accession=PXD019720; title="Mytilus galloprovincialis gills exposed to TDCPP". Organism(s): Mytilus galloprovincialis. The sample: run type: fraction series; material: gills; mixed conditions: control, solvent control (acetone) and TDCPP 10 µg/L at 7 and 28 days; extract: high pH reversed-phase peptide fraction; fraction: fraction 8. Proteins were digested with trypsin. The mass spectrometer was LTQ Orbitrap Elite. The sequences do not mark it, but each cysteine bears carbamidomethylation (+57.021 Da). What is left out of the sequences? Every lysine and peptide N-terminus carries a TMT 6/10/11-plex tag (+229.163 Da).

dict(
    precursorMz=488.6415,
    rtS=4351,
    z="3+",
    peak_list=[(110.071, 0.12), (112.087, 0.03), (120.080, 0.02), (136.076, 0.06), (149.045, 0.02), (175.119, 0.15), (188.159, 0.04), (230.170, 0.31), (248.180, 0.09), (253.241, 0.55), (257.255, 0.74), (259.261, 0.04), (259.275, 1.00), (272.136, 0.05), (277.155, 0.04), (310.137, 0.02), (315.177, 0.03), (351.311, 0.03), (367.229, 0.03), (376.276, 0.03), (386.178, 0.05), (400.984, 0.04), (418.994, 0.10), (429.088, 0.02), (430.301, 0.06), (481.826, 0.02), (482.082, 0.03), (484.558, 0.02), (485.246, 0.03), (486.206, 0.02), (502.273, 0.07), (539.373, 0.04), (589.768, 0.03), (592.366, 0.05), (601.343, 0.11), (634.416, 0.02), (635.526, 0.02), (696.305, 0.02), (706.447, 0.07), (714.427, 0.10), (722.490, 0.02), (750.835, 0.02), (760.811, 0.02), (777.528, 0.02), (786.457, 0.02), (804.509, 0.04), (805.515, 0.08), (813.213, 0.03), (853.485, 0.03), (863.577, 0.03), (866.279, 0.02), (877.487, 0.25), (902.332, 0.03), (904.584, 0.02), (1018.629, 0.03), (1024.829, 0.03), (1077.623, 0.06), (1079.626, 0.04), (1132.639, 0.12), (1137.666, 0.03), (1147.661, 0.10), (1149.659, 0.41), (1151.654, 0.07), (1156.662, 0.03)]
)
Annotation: 175.119 (y1), 502.273 (y4), 601.343 (y5), 714.427 (y6), 877.487 (y7), 863.577 (b3), 481.826 (b4++), 272.136 (y2-NH3), 386.178 (y3-NH3), 485.246 (y4-NH3), 722.490 (a2), 112.087 (immonium R-NH3), 136.076 (immonium Y), 230.170 (whole tag)
Leading candidate: KYLVVNNR
ID confidence: confident
Modifications: only the fixed ones; Formula: C61[13C]8H116N16[15N]2O16; Theoretical neutral mass: 1462.9026 Da; Mass error: +0.1 ppm; Explained intensity: 21%; Bond coverage: 5 of 7; Observed mass: 1462.903 Da; Stretches of unproven order: V5-N7